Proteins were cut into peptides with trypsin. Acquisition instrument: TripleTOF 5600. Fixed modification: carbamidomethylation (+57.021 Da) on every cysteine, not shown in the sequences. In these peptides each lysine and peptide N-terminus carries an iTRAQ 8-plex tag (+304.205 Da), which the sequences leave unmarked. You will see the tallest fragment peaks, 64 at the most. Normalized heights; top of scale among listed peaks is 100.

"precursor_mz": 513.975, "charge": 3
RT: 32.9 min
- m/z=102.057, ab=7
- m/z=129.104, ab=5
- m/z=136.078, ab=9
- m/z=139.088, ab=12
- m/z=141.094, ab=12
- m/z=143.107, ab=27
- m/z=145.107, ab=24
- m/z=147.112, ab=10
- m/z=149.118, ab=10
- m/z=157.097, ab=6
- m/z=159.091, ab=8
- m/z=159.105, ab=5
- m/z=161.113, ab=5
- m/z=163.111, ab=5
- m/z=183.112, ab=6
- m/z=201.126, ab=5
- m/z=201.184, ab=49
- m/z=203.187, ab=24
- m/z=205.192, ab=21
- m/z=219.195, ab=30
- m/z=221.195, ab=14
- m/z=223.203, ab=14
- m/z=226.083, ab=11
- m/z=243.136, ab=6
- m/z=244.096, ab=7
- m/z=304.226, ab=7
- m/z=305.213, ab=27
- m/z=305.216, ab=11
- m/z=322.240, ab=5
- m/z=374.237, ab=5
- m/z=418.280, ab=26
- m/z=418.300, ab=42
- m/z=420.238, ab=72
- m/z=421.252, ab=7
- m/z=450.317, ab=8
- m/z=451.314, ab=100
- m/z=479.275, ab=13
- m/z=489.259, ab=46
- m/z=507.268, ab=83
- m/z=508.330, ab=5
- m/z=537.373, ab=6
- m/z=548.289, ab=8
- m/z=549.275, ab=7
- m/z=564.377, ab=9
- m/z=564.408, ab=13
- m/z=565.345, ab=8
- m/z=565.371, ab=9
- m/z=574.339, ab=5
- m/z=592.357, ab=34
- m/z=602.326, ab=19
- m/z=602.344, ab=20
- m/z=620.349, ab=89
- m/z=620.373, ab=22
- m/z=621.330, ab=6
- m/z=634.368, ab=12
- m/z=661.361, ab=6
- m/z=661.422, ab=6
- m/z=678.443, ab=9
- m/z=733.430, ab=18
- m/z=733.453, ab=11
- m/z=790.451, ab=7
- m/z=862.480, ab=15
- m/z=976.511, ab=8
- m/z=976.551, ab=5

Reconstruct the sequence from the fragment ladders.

The precursor is at m/z 513.975, its charge is 3+, and its neutral mass is 1538.903 Da.

We read the y series from the C-terminus, starting from water plus a proton (19.018):
y1 451.314: +432.296 = K(+304.21)
y2 564.408: +113.094 = L/I
y3 678.443: +114.035 = N
Last y ion to MH+: 861.47 = a gap (residues unknown)

The b series goes from the N-terminus, and its starting value is a proton (1.007):
b1 420.238: +419.231 = D with the terminal +304.21
b2 507.268: +87.030 = S
b3 620.349: +113.081 = L/I
b4 733.430: +113.081 = L/I
b5 862.480: +129.050 = E
b6 976.511: +114.031 = N
Remaining mass between the last b ion and MH+ - H2O: 545.39 = a gap, perhaps K(+304.21) + L/I

It matches DSLIENLK, which is 1538.913 Da by calculation. Note that the steps do not separate L from I.

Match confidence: 99%
Peak assignments:
mz,ion
305.213,tag ion
420.238,b1
451.314,y1
479.275,a2
489.259,b2-H2O
507.268,b2
508.330,y6-H2O++
564.408,y2
592.357,a3
602.344,b3-H2O
620.349,b3
661.422,y3-NH3
678.443,y3
733.430,b4
790.451,y4-NH3
862.480,b5
976.511,b6